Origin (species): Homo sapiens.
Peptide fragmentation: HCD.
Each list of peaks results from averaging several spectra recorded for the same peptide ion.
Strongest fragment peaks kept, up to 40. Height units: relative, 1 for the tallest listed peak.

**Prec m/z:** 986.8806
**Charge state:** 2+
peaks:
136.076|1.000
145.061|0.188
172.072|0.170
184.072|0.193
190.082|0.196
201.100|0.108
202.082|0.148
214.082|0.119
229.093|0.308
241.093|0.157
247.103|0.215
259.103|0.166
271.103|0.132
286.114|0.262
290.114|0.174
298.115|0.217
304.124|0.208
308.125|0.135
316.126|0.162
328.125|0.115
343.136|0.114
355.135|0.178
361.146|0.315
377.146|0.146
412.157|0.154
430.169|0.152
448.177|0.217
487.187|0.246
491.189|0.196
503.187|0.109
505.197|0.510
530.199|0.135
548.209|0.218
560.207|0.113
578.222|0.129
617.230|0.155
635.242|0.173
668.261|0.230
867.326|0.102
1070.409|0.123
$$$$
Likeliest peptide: GSYGSGGSSYGSGGGSYGSGGGGGG, 90%
PTMs: none | Matched intensity: 68% | Cleavages seen: 10 of 24 | From protein: Keratin, type II cytoskeletal 1 (KRT1, P04264)
Ion assignments:
immonium Y: 136.076
y8: 505.197
y6: 361.146
y4-H2O: 229.093
y8-H2O: 487.187
y9: 668.261
b7-H2O: 548.209
y7: 448.177
y4: 247.103
y5: 304.124
y3: 190.082
b6-H2O: 491.189
int. GSG-H2O: 184.072
b2: 145.061
b3-H2O: 290.114
b8-H2O: 635.242
y3-H2O: 172.072
int. GSGG: 259.103
y7-H2O: 430.169
int. GSG: 202.082
b3: 308.125
y15: 1070.409